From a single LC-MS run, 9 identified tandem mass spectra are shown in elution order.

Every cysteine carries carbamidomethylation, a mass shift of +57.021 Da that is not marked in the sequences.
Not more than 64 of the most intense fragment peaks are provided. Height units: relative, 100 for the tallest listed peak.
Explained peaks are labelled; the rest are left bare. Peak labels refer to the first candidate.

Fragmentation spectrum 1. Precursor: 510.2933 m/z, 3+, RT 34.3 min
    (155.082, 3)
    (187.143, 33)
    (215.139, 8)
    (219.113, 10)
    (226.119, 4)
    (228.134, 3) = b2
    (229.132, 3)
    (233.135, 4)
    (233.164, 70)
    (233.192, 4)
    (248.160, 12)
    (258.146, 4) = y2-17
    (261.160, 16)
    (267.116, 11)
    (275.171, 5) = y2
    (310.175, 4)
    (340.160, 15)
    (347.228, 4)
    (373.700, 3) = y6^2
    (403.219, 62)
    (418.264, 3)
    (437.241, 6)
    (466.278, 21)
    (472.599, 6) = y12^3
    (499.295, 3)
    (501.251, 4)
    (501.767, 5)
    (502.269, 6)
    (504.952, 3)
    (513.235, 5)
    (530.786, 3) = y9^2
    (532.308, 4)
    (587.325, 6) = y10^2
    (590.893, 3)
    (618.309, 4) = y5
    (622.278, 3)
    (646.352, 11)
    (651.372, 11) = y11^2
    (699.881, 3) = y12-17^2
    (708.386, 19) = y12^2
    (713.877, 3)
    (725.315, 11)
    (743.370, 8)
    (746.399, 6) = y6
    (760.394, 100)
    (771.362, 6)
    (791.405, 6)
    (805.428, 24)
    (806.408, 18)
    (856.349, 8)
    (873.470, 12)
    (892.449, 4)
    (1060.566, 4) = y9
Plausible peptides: {"INKLNSIKDVEQK": "probable"}
Calculated monoisotopic mass: 1527.8621 Da
Share of listed intensity explained: 13%
Neutral mass: 1527.858 Da

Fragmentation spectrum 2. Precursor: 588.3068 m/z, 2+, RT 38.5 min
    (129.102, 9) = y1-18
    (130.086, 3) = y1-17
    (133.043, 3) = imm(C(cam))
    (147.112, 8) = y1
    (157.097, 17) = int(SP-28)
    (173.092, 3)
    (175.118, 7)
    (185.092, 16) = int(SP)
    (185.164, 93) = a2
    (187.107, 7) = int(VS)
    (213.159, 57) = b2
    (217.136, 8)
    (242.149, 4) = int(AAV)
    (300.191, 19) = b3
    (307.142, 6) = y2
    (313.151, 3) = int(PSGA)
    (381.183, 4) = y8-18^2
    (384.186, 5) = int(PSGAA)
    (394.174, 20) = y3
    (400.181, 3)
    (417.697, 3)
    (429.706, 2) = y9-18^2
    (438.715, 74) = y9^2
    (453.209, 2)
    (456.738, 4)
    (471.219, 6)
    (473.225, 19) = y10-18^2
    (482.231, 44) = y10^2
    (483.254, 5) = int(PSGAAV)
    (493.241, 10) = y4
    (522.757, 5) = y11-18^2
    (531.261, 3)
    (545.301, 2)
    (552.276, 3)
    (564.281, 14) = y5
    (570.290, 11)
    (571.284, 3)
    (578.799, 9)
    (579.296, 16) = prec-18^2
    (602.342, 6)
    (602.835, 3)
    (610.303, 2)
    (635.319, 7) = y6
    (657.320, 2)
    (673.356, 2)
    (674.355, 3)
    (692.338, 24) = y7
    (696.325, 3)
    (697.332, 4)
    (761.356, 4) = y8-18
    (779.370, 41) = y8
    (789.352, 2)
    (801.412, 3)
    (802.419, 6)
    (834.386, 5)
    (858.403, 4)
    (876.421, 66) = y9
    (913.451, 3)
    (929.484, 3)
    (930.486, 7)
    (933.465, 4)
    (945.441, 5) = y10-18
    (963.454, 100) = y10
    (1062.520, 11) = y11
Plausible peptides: {"IVSPSGAAVSCK": "secure"}
Calculated monoisotopic mass: 1174.6016 Da
Share of listed intensity explained: 85%
Neutral mass: 1174.599 Da

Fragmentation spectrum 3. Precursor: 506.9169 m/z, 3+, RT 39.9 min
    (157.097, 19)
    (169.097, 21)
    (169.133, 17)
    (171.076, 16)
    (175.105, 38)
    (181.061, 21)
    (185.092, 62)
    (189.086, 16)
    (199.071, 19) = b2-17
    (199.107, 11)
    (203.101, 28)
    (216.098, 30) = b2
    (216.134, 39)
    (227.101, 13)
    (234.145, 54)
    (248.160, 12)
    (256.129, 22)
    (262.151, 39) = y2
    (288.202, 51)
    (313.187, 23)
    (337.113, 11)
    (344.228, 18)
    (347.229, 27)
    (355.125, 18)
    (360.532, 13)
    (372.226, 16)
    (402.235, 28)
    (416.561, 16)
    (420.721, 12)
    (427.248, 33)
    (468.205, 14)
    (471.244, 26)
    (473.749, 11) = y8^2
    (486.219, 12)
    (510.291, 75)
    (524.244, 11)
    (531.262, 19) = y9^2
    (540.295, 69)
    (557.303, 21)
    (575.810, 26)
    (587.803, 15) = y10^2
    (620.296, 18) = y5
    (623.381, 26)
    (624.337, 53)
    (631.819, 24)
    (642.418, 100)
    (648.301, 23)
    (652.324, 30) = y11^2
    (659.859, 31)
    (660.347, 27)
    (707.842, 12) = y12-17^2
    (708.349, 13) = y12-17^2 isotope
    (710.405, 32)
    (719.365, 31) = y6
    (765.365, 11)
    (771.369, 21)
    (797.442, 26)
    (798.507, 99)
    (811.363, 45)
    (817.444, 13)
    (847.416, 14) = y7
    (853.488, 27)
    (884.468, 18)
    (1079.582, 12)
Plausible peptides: {"SQELDVQVKDDSR": "probable"}
Calculated monoisotopic mass: 1517.7322 Da
Share of listed intensity explained: 14%
From protein: Extended synaptotagmin-1 (Esyt1, A0A8C2MCB3)
Neutral mass: 1517.729 Da

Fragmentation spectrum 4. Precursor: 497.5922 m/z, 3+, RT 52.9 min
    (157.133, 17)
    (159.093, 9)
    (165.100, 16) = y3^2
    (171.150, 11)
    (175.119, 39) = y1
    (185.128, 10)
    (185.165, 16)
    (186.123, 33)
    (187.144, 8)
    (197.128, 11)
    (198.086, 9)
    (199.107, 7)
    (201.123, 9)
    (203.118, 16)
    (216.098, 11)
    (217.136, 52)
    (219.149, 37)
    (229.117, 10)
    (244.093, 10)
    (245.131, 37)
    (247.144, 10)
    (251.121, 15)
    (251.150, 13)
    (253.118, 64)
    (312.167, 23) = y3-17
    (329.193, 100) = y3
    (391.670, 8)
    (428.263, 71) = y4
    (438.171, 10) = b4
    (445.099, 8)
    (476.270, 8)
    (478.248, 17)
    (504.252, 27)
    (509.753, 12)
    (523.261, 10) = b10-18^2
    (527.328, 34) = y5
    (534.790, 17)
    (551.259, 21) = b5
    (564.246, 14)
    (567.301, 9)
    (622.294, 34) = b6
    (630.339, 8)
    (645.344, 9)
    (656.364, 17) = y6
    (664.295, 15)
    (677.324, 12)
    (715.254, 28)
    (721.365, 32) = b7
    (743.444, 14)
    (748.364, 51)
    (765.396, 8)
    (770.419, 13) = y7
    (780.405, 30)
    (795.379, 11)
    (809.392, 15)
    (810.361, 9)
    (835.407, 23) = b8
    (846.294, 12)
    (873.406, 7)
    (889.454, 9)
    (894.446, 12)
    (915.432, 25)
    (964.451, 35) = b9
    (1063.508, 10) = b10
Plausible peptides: {"ADNHIAVNEVVPGR": "secure"}
Calculated monoisotopic mass: 1489.7637 Da
Share of listed intensity explained: 38%
Neutral mass: 1489.755 Da

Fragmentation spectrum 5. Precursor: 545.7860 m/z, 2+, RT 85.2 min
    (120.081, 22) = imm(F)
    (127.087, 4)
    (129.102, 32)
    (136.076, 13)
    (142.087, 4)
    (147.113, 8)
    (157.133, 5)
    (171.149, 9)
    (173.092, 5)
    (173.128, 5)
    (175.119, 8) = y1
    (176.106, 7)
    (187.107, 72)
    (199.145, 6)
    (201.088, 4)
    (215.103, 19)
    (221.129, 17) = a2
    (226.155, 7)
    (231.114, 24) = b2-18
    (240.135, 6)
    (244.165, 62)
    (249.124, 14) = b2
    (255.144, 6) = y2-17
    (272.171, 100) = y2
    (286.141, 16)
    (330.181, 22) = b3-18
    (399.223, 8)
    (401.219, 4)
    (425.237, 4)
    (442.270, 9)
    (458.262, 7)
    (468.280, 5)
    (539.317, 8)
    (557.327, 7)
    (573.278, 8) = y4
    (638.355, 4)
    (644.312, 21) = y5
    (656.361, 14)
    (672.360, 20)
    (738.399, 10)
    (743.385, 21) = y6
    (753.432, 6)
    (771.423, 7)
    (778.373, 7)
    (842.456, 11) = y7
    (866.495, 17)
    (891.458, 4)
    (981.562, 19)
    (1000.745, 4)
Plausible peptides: {"FTVVAWDPR": "secure"}
Calculated monoisotopic mass: 1089.5607 Da
Share of listed intensity explained: 38%
From protein: Biphenyl hydrolase like (Bphl, G3IEG5)
Neutral mass: 1089.557 Da
Probably co-isolated: DVAIKEPLVDVVDPK [z=3] - 147.113 -> y1, 215.103 -> b2, 244.165 -> y2, 286.141 -> b3, 399.223 -> b4, 458.262 -> y4, 557.327 -> y5, 656.361 -> b6, 672.360 -> y6, 771.423 -> y7, 866.495 -> b8, 981.562 -> y9

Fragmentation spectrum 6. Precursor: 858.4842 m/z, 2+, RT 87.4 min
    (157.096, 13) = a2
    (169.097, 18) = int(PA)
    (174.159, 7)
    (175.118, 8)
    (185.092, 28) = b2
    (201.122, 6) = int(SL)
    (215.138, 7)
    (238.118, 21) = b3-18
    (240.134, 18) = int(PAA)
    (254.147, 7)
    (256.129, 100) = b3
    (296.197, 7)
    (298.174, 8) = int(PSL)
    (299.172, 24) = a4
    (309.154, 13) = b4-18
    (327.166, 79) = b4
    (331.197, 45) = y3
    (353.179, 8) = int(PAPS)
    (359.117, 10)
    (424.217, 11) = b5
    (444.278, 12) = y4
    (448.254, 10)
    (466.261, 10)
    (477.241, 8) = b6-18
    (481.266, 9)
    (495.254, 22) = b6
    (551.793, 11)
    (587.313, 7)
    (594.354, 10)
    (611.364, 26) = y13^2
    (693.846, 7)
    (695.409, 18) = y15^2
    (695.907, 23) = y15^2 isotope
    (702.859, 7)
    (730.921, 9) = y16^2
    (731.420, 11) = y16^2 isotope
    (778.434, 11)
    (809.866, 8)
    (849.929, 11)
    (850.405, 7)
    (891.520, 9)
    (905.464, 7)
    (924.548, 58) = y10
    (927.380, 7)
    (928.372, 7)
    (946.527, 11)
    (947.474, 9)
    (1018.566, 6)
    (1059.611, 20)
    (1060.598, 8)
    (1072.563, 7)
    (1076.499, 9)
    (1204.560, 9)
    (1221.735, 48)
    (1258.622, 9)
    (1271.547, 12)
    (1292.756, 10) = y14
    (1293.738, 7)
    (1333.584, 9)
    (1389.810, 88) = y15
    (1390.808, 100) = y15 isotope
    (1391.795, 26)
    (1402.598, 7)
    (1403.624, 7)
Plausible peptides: {"SPAAPAPSLPAAAAVLPSK": "probable"}
Calculated monoisotopic mass: 1714.9618 Da
Share of listed intensity explained: 67%
From protein: Reticulon (Rtn4, A0A8C2M971)
Neutral mass: 1714.954 Da

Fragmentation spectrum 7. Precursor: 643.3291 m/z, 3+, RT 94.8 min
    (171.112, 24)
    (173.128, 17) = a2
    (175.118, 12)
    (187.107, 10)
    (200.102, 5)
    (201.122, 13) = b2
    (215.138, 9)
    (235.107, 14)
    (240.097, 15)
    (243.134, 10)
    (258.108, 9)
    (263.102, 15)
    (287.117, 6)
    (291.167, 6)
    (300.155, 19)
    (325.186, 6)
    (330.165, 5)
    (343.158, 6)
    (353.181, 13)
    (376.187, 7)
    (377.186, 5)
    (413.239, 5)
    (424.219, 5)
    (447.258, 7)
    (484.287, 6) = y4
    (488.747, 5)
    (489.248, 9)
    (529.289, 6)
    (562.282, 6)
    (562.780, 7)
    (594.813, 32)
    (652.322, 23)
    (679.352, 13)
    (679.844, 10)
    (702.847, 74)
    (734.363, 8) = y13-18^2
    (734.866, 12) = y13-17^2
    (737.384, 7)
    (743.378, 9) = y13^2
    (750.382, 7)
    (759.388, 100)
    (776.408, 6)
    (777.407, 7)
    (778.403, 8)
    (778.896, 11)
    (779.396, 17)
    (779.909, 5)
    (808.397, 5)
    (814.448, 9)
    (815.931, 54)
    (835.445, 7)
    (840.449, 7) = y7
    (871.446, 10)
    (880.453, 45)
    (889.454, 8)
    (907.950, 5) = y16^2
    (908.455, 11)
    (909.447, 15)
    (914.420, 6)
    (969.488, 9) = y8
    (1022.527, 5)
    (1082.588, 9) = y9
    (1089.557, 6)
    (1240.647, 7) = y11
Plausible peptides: {"ISIEMNGTLEDQLSHLK": "probable"}
Calculated monoisotopic mass: 1926.9721 Da
Share of listed intensity explained: 12%
Neutral mass: 1926.965 Da

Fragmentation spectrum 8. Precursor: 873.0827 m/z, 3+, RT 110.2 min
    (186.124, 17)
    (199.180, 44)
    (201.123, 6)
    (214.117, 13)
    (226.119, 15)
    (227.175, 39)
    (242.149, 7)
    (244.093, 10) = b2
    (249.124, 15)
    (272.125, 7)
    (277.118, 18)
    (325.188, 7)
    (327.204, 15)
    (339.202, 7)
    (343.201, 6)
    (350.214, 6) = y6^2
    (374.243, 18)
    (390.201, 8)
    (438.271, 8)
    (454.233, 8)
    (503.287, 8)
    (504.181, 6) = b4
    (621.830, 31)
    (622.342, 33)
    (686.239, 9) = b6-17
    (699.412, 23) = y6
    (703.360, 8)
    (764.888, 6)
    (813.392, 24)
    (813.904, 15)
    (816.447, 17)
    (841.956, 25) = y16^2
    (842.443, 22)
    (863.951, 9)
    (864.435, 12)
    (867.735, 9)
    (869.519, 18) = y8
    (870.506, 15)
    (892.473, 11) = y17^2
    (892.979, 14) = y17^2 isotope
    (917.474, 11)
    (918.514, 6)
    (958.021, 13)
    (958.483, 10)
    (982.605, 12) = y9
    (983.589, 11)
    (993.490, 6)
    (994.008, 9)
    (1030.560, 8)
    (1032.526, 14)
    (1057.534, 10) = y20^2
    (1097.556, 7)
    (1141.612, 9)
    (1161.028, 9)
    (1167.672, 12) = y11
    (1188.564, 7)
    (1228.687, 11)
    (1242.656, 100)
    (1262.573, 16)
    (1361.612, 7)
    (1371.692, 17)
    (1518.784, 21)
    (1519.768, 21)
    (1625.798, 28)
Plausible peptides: {"QDMEQAMTPSEMANALGLPALKDR": "probable"}
Calculated monoisotopic mass: 2616.2346 Da
Share of listed intensity explained: 16%
Neutral mass: 2616.226 Da
Probably co-isolated: LIFEPDLTLEEVQAK [z=2] - 227.175 -> b2, 374.243 -> b3, 503.287 -> b4, 703.360 -> y6, 816.447 -> y7, 1242.656 -> y11, 1371.692 -> y12

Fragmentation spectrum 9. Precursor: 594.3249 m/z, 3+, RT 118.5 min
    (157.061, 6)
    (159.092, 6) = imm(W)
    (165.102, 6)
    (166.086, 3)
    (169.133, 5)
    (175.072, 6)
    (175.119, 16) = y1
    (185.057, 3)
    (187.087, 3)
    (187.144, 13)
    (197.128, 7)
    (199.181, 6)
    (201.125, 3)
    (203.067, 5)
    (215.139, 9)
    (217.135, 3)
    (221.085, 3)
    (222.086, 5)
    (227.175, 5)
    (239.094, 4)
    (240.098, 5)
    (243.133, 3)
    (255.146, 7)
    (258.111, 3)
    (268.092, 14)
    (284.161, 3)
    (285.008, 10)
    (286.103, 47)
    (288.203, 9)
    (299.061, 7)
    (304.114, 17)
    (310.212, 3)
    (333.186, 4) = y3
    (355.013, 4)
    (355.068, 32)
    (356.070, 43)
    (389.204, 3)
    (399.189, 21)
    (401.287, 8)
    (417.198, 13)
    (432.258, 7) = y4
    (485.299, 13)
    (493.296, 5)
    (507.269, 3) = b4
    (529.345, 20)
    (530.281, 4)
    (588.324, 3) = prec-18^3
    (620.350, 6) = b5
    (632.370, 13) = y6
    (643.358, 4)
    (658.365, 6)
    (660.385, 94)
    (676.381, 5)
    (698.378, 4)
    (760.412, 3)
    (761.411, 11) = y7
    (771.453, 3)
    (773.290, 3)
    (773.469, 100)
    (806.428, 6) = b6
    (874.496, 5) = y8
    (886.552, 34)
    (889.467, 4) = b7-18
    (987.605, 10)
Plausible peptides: {"HQQLLWTLESLVTGR": "probable"}
Calculated monoisotopic mass: 1779.9632 Da
Share of listed intensity explained: 11%
From protein: Aldehyde dehydrogenase family 16 member A1 (Aldh16a1, G3I000)
Neutral mass: 1779.953 Da

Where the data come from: Source species: Cricetulus griseus. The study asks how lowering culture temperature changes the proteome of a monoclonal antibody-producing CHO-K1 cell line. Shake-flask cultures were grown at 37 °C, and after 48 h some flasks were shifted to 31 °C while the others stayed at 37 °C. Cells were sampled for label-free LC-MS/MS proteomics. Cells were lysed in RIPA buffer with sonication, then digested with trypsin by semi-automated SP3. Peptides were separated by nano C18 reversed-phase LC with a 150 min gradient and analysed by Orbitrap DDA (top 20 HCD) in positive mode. Digestion was done with trypsin. How were the spectra acquired? On Orbitrap Eclipse, using HCD.